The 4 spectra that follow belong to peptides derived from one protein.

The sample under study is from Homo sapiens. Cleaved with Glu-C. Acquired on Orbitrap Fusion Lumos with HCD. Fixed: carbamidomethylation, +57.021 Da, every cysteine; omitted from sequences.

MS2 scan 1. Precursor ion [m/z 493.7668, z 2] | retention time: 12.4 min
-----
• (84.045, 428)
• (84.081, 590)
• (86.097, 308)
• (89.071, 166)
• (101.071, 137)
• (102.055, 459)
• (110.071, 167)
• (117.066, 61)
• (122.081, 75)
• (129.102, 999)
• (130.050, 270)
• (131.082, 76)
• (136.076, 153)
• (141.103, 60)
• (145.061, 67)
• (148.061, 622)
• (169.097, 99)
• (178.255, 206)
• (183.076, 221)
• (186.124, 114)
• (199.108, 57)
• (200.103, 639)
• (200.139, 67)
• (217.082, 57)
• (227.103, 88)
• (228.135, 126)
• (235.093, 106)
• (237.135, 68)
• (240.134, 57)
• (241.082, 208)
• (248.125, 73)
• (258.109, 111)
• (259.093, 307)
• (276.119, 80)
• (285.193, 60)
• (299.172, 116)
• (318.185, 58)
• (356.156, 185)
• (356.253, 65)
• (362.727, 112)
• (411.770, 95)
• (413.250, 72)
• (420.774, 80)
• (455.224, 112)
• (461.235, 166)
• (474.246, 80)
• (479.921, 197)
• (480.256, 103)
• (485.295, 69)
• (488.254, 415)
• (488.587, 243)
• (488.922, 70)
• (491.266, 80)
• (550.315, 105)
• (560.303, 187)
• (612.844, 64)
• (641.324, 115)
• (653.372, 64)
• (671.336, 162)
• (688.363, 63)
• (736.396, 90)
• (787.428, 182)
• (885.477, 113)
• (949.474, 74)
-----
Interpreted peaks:
148.061: y_1
276.119: y_2
461.235: y_4
560.303: y_5
688.363: y_6
787.428: y_7
200.103: b_2
299.172: b_3
130.050: y_1-H2O
258.109: y_2-H2O
259.093: y_2-NH3
671.336: y_6-NH3
183.076: b_2-NH3
285.193: int VGK
413.250: int QVGK
84.045: immonium E-H2O
84.081: immonium K-NH3
101.071: immonium Q
102.055: immonium E
Best candidate: AQVQVGKQE
Probability correct: 0.99

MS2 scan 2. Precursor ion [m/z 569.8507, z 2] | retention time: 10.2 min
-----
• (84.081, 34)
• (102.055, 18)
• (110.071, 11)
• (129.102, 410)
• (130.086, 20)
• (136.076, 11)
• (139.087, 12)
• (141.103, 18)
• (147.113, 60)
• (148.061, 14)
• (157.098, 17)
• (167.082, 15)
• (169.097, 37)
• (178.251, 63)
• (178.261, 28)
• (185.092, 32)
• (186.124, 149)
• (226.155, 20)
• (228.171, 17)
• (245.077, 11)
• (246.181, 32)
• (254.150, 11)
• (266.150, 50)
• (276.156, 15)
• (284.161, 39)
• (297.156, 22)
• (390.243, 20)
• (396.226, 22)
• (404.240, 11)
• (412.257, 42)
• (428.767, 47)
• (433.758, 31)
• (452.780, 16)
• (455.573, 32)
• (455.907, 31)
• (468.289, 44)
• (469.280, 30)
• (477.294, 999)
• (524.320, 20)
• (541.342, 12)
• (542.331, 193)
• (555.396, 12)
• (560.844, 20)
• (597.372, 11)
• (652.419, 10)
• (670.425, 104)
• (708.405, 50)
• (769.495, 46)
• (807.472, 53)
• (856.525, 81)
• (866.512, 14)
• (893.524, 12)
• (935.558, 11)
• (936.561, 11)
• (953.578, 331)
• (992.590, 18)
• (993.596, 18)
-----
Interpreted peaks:
147.113: y_1
246.181: y_2
542.331: y_5
670.425: y_6
769.495: y_7
856.525: y_8
428.767: y_8++
953.578: y_9
477.294: y_9++
541.342: y_10++
186.124: b_2
469.280: b_5
597.372: b_6
893.524: b_9
992.590: b_10
129.102: y_1-H2O
130.086: y_1-NH3
228.171: y_2-H2O
936.561: y_9-NH3
468.289: y_9-H2O++
169.097: b_2-NH3
266.150: b_3-NH3
560.844: parent-H2O++
157.098: int PS-CO
167.082: int PS-H2O
185.092: int PS
226.155: int KP
284.161: int PSV
297.156: int PAQ
396.226: int PAQV
412.257: int KPSV
84.081: immonium K-NH3
993.596: b_10 isotope
Best candidate: GKPSVKPAQVK
Probability correct: 0.99

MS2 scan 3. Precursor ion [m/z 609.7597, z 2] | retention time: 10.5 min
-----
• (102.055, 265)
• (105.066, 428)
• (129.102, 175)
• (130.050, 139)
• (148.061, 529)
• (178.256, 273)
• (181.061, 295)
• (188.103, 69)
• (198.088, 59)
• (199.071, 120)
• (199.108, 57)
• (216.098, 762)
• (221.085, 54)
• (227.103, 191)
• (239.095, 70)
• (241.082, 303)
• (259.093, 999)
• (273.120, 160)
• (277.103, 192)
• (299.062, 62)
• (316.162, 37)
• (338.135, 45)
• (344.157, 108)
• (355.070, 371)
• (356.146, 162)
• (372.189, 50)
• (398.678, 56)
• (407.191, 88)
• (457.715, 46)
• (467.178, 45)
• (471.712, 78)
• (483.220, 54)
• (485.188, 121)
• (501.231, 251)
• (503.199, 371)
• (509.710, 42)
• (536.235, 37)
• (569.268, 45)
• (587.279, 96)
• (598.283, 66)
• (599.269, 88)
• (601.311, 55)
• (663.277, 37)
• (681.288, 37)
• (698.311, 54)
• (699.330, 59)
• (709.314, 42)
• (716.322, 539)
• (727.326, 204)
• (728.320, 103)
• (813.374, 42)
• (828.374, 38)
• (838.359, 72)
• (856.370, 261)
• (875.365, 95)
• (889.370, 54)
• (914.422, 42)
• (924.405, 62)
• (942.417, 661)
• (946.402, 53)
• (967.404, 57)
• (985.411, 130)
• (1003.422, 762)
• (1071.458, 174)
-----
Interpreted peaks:
148.061: y_1
277.103: y_2
503.199: y_4
875.365: y_7
946.402: y_8
1003.422: y_9
216.098: b_2
273.120: b_3
344.157: b_4
587.279: b_6
716.322: b_7
813.374: b_8
407.191: b_8++
942.417: b_9
471.712: b_9++
1071.458: b_10
536.235: b_10++
130.050: y_1-H2O
259.093: y_2-H2O
485.188: y_4-H2O
985.411: y_9-H2O
198.088: b_2-H2O
199.071: b_2-NH3
569.268: b_6-H2O
698.311: b_7-H2O
398.678: b_8-NH3++
924.405: b_9-H2O
188.103: a_2
316.162: a_4
914.422: a_9
199.108: int EP-CO
227.103: int EP
338.135: int EPE-H2O
356.146: int EPE
372.189: int GAKD
102.055: immonium E
Best candidate: SQGAKDEPEEE
Probability correct: 0.99

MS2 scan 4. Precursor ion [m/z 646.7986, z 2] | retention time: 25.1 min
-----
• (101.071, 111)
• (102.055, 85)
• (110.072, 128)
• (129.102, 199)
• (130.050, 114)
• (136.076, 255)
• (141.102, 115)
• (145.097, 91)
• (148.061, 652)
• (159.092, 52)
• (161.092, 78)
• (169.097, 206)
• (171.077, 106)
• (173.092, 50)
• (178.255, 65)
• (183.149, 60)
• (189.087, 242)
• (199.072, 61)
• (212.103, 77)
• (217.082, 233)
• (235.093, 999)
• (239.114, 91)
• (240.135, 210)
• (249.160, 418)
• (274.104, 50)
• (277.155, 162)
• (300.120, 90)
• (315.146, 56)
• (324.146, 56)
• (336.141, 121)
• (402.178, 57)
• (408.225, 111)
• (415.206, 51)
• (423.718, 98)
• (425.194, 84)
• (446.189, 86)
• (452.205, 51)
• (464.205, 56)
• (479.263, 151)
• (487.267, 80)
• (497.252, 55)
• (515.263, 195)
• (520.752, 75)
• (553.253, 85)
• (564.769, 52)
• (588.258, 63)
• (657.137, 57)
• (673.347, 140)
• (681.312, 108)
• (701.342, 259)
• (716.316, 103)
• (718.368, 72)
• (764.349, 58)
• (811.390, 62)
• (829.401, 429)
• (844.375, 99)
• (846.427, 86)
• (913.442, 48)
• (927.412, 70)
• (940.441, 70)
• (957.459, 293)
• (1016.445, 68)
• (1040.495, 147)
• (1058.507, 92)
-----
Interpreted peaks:
148.061: y_1
235.093: y_2
336.141: y_3
464.205: y_4
1016.445: y_8
277.155: b_2
515.263: b_4
701.342: b_5
829.401: b_6
415.206: b_6++
957.459: b_7
1058.507: b_8
130.050: y_1-H2O
217.082: y_2-H2O
446.189: y_4-H2O
497.252: b_4-H2O
811.390: b_6-H2O
940.441: b_7-NH3
1040.495: b_8-H2O
520.752: b_8-H2O++
249.160: a_2
487.267: a_4
673.347: a_5
161.092: int TS-CO
171.077: int TS-H2O
189.087: int TS
239.114: int TH
315.146: int WQ
324.146: int HW
402.178: int YTH
425.194: int THW
452.205: int HWQ
553.253: int THWQ
588.258: int YTHW
101.071: immonium Q
102.055: immonium E
110.072: immonium H
136.076: immonium Y
159.092: immonium W
Best candidate: IYTHWQQTSE
Probability correct: 0.99

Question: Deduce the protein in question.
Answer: Treacle protein (TCOF1, Q13428).

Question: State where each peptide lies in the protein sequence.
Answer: IYTHWQQTSE (49-58), GKPSVKPAQVK (214-224), AQVQVGKQE (464-472), SQGAKDEPEEE (1410-1420).

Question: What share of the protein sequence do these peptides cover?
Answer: 3% coverage, from 41 of 1488 residues.